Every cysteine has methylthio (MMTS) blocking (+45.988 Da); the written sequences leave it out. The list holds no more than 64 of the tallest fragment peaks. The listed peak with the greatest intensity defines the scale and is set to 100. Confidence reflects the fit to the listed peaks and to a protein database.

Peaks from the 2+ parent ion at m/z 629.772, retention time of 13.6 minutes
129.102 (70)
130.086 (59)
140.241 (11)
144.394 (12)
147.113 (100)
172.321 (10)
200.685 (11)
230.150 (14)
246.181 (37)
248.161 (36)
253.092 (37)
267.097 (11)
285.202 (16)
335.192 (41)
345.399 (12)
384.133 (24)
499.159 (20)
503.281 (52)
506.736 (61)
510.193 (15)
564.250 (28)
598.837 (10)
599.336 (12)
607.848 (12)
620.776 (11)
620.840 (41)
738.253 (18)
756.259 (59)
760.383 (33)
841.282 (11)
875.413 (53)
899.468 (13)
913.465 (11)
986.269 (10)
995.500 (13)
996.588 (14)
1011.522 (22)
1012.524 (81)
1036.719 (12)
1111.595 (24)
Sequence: MDHDEQPASTK
Conf.: 99%
Elemental formula: C50H79N15O21S | Matched intensity: 63% | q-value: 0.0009
Assignments: 147.113 (y1), 248.161 (y2), 335.192 (y3), 503.281 (y5), 760.383 (y7), 875.413 (y8), 506.736 (y9++), 564.250 (y10++), 384.133 (b3), 499.159 (b4), 756.259 (b6), 129.102 (y1-H2O), 130.086 (y1-NH3), 230.150 (y2-H2O), 738.253 (b6-H2O), 253.092 (int(DH)), 510.193 (int(HDEQ))

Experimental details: Species: Marchantia polymorpha. Protein digestion was performed with trypsin. Fragmentation was carried out by HCD, with Orbitrap Exploris 480 as the instrument.